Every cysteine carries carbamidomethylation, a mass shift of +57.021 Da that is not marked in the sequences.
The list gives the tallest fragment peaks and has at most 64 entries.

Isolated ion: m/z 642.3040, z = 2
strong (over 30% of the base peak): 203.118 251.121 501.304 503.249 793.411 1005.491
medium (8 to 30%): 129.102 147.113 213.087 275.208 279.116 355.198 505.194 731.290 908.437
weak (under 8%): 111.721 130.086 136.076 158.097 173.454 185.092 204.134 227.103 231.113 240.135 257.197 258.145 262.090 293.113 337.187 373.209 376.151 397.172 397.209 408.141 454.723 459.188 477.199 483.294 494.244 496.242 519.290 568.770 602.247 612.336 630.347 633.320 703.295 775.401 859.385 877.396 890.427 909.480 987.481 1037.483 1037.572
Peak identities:
mz,ion
147.113,y1
275.208,y2
501.304,y4
630.347,y5
793.411,y6
397.209,y6++
908.437,y7
454.723,y7++
1005.491,y8
503.249,y8++
568.770,y9++
279.116,b2
129.102,y1-H2O
130.086,y1-NH3
257.197,y2-H2O
483.294,y4-H2O
612.336,y5-H2O
775.401,y6-H2O
890.427,y7-H2O
987.481,y8-H2O
494.244,y8-H2O++
251.121,a2
185.092,internal PD-CO
213.087,internal PD
227.103,internal EP
240.135,internal EK-H2O
258.145,internal EK
293.113,internal YE
337.187,internal PEK-H2O
355.198,internal PEK
376.151,internal PDY
408.141,internal DYE
505.194,internal PDYE
602.247,internal PDYEP
731.290,internal PDYEPE
136.076,immonium Y
Peptide candidates: {"FMPDYEPEKK": "high, 99%"}
PTMs: none | Formula: C59H86N12O18S | Error: +2.4 ppm | Matched intensity: 83% | Backbone bonds with an ion: 8 of 9 | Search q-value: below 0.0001 | Protein's organism: Sulfurospirillum multivorans | Observed mass: 1282.593 Da

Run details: Organisms in this study: Sulfurospirillum multivorans and Sulfurospirillum cavolei NBRC 109482. The sample: material: cells; extract: crude extract, short SDS gel cleanup. Digestion enzyme: trypsin. Instrument: Orbitrap Fusion, HCD.